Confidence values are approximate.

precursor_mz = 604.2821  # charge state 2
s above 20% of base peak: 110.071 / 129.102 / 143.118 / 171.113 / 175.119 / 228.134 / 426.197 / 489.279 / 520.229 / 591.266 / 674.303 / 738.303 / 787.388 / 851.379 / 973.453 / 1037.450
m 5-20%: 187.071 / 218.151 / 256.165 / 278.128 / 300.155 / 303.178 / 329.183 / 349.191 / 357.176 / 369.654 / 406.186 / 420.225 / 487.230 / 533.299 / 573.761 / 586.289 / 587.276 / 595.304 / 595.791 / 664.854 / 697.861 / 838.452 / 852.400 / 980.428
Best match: AVGELM(ox)ANQCR
Confidence: very high
Calculated monoisotopic mass: 1206.5485 Da
Mass error: +0.9 ppm
Intensity explained: 71%
Bond coverage: 9 of 10
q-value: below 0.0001
Protein's organism: Akkermansia muciniphila
Order taken from the database: A1-V2
Annotated peaks: a2 = 143.118; b2 = 171.113; y1 = 175.119; internal GE = 187.071; b3 = 228.134; y2 = 278.128; internal GEL = 300.155; a4 = 329.183; b4 = 357.176; y6^2+ = 369.654; y3 = 406.186; y7^2+ = 426.197; y4 = 520.229; y5 = 591.266; y6-CH4SO = 674.303; y6 = 738.303; y7-CH4SO = 787.388; y7 = 851.379; y9-CH4SO = 973.453; y8 = 980.428; y9 = 1037.450

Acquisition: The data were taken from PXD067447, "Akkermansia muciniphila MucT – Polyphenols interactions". Source species: Akkermansia muciniphila ATCC BAA-835. Sample details: strain: MucT (ATCC BAA-835); material: cells; medium: basal medium; treatment: vehicle control; time: 21 h. The digestion used trypsin. Spectra were recorded on Orbitrap Exploris 480 using HCD fragmentation.